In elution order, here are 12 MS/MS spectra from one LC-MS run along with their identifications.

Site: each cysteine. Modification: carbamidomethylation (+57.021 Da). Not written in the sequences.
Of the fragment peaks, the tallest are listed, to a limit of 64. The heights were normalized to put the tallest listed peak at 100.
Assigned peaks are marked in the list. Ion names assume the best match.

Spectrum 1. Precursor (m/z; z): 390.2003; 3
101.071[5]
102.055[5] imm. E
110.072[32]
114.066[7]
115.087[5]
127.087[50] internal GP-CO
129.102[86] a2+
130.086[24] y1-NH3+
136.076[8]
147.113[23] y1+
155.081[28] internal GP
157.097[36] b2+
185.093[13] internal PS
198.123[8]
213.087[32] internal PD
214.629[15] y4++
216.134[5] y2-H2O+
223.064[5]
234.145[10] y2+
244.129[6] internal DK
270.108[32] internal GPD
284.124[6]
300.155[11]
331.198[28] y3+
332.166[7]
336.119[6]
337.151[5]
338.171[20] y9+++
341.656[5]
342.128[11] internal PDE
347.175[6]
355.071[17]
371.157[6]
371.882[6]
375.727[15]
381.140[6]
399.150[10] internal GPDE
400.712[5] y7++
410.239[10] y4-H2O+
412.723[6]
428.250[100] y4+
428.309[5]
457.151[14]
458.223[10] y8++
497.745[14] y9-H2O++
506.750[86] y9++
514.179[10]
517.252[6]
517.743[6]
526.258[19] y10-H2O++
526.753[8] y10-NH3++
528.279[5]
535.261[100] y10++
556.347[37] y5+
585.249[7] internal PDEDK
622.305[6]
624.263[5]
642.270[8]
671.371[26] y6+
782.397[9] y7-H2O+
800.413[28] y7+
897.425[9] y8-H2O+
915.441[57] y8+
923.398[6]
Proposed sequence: VGPDEDKPPSK (0.99)
Formula: C50H81N13O19
Precursor error: +1.6 ppm
Backbone bonds with an ion: 10 of 10
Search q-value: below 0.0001
Protein's organism: Homo sapiens

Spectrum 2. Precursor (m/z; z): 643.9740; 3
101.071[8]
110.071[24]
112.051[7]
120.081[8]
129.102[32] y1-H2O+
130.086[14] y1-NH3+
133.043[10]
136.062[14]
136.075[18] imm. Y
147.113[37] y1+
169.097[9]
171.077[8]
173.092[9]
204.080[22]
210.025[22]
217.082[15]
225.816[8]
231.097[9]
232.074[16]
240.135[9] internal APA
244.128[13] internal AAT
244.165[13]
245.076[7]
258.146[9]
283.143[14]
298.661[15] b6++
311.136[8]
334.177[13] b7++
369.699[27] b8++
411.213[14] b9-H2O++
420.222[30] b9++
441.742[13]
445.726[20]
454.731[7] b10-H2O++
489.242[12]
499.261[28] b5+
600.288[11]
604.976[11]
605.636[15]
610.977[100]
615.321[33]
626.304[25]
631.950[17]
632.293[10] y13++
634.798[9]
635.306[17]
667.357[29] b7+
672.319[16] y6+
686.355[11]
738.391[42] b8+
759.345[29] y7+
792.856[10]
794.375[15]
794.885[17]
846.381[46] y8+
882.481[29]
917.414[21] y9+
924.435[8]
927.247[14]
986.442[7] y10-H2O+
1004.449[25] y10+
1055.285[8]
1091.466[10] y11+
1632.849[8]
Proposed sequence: RSPSAPAATSSASSSTSSYK (0.99)
Formula: C78H128N24O33
Precursor error: -3.8 ppm
Backbone bonds with an ion: 11 of 19
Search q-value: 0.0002
Protein's organism: Homo sapiens

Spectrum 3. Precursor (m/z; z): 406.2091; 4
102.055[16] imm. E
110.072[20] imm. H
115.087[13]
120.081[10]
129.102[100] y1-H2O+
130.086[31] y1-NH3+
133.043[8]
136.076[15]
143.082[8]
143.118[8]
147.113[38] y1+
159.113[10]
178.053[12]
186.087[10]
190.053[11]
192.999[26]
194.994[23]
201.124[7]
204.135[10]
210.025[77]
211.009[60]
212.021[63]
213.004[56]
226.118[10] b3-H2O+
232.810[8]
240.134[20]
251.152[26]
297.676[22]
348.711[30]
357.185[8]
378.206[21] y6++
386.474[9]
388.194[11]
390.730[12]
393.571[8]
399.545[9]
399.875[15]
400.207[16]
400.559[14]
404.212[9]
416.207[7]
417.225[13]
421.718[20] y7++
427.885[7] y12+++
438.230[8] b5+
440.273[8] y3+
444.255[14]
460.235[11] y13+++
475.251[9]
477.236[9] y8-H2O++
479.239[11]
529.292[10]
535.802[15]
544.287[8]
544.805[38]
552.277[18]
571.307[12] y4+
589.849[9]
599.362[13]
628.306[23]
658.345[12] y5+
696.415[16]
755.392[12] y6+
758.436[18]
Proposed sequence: GSVPPAAAESPSMHRK (0.99)
Formula: C68H112N22O22S
Precursor error: +1.9 ppm
Backbone bonds with an ion: 9 of 15
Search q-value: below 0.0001
Protein's organism: Homo sapiens

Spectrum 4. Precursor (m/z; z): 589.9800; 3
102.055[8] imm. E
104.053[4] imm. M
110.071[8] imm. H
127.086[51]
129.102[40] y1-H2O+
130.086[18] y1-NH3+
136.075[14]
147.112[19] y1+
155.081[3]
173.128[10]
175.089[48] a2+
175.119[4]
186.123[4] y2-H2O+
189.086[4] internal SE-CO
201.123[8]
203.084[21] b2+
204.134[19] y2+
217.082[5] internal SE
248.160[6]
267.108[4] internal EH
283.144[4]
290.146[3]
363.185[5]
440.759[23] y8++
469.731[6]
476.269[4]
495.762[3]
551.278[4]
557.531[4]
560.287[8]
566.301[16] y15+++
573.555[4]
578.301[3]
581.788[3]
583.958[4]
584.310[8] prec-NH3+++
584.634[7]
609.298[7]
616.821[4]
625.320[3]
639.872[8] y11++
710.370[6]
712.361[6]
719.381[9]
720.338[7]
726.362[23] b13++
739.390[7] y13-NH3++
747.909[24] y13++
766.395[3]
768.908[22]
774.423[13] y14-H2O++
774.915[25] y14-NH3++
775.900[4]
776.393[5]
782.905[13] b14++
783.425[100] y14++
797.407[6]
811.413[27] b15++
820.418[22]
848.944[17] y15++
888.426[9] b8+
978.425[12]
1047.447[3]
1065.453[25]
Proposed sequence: AMASELREHRAAQLGK (0.99)
Formula: C73H126N26O23S
Precursor error: -1.6 ppm
Backbone bonds with an ion: 8 of 15
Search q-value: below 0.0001
Protein's organism: Homo sapiens

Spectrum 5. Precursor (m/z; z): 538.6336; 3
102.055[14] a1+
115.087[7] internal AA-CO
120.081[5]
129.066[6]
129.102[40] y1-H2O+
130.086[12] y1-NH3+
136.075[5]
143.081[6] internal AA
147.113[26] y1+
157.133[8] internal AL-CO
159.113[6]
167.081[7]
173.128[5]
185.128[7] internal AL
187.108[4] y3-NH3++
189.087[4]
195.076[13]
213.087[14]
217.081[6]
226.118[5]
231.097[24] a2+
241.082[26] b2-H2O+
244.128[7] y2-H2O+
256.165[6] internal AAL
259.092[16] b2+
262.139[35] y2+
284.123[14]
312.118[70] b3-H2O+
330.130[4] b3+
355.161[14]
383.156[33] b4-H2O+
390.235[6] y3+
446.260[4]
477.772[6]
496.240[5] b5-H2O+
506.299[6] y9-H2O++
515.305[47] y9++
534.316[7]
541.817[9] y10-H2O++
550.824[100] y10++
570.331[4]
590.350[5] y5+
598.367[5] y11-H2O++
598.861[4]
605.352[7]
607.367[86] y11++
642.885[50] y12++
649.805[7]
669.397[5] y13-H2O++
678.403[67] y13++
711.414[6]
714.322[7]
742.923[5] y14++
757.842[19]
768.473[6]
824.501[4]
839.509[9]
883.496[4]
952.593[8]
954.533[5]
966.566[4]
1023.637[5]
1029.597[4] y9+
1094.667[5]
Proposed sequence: EEAALAPRSVSLKDK (0.99)
Formula: C69H120N20O24
Precursor error: +0.3 ppm
Backbone bonds with an ion: 10 of 14
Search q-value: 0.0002
Protein's organism: Homo sapiens

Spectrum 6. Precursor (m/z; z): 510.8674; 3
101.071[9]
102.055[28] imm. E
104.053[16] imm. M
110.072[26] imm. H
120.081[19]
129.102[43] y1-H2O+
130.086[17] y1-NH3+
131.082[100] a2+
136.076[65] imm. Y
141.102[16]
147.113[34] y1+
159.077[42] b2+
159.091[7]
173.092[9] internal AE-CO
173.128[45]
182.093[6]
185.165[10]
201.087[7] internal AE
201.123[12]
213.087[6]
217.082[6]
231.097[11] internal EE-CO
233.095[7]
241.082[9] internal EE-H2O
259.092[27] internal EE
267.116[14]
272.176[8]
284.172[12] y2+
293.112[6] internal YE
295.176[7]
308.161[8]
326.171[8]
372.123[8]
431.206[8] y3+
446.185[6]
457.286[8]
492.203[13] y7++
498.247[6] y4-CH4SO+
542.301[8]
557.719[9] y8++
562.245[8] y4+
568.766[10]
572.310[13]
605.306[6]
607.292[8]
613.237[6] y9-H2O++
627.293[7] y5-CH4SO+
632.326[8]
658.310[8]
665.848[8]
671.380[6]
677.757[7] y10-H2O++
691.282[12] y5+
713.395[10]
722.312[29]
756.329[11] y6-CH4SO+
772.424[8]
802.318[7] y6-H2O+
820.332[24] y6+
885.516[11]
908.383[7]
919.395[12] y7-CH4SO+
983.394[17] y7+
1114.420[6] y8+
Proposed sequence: SAEEMYEEMM(ox)HK (0.95) or SAEEMYEEM(ox)MHK (0.05)
Same sequence; the site is what is uncertain.
Formula: C62H95N15O24S3
Precursor error: -2.1 ppm
Backbone bonds with an ion: 9 of 11
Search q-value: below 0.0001
Protein's organism: Homo sapiens

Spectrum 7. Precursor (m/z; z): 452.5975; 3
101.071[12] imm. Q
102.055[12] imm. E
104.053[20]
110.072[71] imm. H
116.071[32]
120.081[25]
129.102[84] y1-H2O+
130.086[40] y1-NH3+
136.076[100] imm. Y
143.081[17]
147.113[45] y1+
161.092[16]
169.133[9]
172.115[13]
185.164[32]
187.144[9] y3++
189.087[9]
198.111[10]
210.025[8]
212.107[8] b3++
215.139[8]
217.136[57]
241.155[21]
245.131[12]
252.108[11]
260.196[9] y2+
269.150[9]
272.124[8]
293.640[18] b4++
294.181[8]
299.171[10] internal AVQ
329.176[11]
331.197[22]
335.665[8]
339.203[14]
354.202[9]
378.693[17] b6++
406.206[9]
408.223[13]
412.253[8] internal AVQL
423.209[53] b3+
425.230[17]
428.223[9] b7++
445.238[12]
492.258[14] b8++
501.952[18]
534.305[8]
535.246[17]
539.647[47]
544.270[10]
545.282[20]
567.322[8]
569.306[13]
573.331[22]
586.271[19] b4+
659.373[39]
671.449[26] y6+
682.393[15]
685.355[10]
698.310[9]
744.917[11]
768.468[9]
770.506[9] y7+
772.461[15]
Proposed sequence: REHYVAVQLLK (0.99)
Formula: C62H102N18O16
Precursor error: -1.1 ppm
Backbone bonds with an ion: 8 of 10
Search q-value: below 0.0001
Protein's organism: Homo sapiens

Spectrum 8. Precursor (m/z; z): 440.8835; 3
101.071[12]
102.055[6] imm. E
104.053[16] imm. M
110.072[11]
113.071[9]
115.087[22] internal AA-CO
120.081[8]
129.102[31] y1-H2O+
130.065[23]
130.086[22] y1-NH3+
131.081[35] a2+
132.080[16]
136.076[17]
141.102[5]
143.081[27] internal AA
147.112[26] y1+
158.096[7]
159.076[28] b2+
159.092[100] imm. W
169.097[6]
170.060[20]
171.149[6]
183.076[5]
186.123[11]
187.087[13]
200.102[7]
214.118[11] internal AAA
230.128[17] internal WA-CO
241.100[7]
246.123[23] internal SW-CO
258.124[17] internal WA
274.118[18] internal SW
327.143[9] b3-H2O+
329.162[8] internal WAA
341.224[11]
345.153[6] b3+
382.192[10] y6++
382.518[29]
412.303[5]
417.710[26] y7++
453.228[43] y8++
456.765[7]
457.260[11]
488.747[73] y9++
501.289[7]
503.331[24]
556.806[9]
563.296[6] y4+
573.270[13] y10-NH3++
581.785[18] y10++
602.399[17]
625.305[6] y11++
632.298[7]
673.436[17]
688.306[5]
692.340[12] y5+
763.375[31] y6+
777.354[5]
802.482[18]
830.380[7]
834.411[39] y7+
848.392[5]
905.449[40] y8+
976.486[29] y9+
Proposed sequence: ASWAAAAERMEK (0.99)
Formula: C56H89N17O18S
Precursor error: -0.4 ppm
Backbone bonds with an ion: 9 of 11
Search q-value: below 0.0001
Protein's organism: Homo sapiens

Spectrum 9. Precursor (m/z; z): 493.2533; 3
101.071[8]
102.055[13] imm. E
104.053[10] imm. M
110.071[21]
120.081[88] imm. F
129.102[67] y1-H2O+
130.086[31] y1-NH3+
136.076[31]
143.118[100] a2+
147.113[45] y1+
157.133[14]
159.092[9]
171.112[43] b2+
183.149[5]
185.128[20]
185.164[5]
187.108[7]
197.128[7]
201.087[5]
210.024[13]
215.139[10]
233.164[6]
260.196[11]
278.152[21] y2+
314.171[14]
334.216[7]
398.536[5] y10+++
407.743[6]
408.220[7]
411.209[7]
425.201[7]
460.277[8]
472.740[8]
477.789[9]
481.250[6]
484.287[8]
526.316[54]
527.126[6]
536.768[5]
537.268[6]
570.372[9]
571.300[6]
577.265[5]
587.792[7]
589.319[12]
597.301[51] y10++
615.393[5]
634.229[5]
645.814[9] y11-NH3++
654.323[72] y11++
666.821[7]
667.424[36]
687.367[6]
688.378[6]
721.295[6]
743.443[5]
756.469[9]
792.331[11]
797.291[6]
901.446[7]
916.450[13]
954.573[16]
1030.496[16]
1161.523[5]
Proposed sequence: AVNPSRGIFEEMK (0.90)
Formula: C64H104N18O20S
Precursor error: -1.0 ppm
Backbone bonds with an ion: 4 of 12
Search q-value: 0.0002
Protein's organism: Homo sapiens

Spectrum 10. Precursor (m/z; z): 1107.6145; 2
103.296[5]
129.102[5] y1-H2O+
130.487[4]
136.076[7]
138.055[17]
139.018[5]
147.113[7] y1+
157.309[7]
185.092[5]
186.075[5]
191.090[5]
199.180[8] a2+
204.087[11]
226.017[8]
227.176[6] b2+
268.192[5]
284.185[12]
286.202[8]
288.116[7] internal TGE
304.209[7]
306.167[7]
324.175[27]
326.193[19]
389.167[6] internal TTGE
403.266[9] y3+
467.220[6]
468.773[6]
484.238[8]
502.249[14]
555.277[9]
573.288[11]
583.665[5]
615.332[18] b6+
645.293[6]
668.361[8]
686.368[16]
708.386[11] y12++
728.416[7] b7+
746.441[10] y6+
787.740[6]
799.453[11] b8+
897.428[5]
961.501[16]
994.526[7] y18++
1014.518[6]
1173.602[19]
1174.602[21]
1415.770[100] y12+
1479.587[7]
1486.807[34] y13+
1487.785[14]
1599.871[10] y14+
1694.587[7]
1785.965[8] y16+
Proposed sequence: IITTGELAPQETTITEIKQK (0.90)
Formula: C97H168N24O34
Precursor error: -0.5 ppm
Backbone bonds with an ion: 8 of 19
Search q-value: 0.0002
Protein's organism: Homo sapiens

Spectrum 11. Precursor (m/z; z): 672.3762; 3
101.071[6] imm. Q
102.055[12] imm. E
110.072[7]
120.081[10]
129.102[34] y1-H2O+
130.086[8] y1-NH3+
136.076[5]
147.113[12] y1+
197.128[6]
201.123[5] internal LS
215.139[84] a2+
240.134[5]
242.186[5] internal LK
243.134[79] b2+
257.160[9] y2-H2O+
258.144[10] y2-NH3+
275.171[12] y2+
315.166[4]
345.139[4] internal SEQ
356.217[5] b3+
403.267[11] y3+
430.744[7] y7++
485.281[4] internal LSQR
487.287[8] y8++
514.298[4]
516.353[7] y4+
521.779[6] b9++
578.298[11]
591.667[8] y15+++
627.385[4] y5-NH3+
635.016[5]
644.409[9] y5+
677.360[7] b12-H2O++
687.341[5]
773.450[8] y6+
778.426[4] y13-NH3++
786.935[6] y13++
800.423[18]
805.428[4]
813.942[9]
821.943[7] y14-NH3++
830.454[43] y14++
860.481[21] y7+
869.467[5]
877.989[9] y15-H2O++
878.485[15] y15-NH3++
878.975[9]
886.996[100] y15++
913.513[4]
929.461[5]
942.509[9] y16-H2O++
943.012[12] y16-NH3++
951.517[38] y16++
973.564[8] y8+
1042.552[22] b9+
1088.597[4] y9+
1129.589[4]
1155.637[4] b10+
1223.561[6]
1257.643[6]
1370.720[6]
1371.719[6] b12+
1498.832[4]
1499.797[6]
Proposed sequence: LELSQRLSDLSEQLKQK (0.99)
Formula: C86H151N25O30
Precursor error: +0.4 ppm
Backbone bonds with an ion: 13 of 16
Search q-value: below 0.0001
Protein's organism: Homo sapiens

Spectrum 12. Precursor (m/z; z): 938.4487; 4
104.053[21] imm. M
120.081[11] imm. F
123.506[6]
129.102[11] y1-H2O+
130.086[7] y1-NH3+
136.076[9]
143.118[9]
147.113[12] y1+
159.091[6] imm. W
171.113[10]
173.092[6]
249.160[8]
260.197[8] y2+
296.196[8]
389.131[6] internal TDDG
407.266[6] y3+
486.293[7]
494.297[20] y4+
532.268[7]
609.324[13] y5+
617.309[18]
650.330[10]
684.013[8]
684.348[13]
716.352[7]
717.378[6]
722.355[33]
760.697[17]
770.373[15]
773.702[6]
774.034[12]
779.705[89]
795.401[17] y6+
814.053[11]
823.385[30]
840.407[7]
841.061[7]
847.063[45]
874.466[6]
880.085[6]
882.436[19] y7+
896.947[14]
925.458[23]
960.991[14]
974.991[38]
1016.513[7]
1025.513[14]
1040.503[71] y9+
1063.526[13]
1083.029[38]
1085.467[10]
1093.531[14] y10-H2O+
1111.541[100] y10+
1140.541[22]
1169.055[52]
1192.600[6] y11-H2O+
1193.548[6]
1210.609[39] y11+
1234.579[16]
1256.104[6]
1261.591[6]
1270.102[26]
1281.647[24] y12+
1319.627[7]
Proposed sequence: GDRAGVLAGHDNRVSCLGVTDDGM(ox)AVATGSWDSFLK (0.90)
Formula: C157H248N48O55S2
Precursor error: +3.5 ppm
Backbone bonds with an ion: 11 of 35
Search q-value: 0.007
Protein's organism: Homo sapiens

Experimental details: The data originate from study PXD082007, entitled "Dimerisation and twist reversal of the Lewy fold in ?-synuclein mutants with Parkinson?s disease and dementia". The sample material stems from Homo sapiens. The proteins were cleaved with trypsin. Fragmentation was done with HCD.